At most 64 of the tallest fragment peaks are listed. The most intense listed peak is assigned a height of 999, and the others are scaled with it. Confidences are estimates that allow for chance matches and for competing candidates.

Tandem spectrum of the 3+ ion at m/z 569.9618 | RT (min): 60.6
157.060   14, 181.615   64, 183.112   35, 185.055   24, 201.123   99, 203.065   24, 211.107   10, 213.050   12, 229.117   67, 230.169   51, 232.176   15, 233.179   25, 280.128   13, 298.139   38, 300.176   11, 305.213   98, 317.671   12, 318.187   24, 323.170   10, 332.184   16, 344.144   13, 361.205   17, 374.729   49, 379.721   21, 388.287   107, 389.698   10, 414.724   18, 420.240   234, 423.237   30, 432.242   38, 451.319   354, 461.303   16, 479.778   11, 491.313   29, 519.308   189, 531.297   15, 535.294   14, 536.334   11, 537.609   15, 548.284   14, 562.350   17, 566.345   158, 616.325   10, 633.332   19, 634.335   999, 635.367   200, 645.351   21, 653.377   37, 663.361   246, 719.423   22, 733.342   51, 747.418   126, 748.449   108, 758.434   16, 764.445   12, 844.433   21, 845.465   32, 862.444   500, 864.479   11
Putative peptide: [TMTpro]-DVDLDLS[Phospho]DK[TMTpro]
Certainty: near certain
Modifications: a TMTpro tag on the N-terminus, phosphorylation on S7 and a TMTpro tag on K9 | Error: +0.6 ppm | Share of listed intensity explained: 76% | Organism: Homo sapiens
Explained peaks:
157.060   14 <?>, 181.615   64 <?>, 183.112   35 <?>, 185.055   24 <?>, 201.123   99 <DL-CO internal>, 203.065   24 <?>, 211.107   10 <?>, 213.050   12 <?>, 229.117   67 <DL internal>, 230.169   51 <?>, 232.176   15 <?>, 233.179   25 <?>, 280.128   13 <?>, 298.139   38 <?>, 300.176   11 <?>, 305.213   98 <intact tag>, 317.671   12 <?>, 318.187   24 <y3-H3PO4²⁺>, 323.170   10 <?>, 332.184   16 <?>, 344.144   13 <DLD internal>, 361.205   17 <?>, 374.729   49 <y4-H3PO4²⁺>, 379.721   21 <?>, 388.287   107 <?>, 389.698   10 <?>, 414.724   18 <?>, 420.240   234 <b1>, 423.237   30 <?>, 432.242   38 <y5-H3PO4²⁺>, 451.319   354 <y1>, 461.303   16 <?>, 479.778   11 <?>, 491.313   29 <a2>, 519.308   189 <b2>, 531.297   15 <?>, 535.294   14 <?>, 536.334   11 <?>, 537.609   15 <?>, 548.284   14 <?>, 562.350   17 <?>, 566.345   158 <y2>, 616.325   10 <b3-H2O>, 633.332   19 <?>, 634.335   999 <b3>, 635.367   200 <y3-H3PO4>, 645.351   21 <?>, 653.377   37 <?>, 663.361   246 <?>, 719.423   22 <a4>, 733.342   51 <y3>, 747.418   126 <b4>, 748.449   108 <y4-H3PO4>, 758.434   16 <?>, 764.445   12 <?>, 844.433   21 <b5-H2O>, 845.465   32 <?>, 862.444   500 <b5>, 864.479   11 <?>

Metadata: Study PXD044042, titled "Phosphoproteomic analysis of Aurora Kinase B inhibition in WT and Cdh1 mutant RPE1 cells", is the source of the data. Source organism: Homo sapiens. Conditions of this sample: strain: RPE1; material: cells; tmt mix: wild type and Cdh1 mutant, barasertib and untreated. Proteolysis was carried out with trypsin. Mass spectrometer: Orbitrap Eclipse. Fragmentation method: HCD.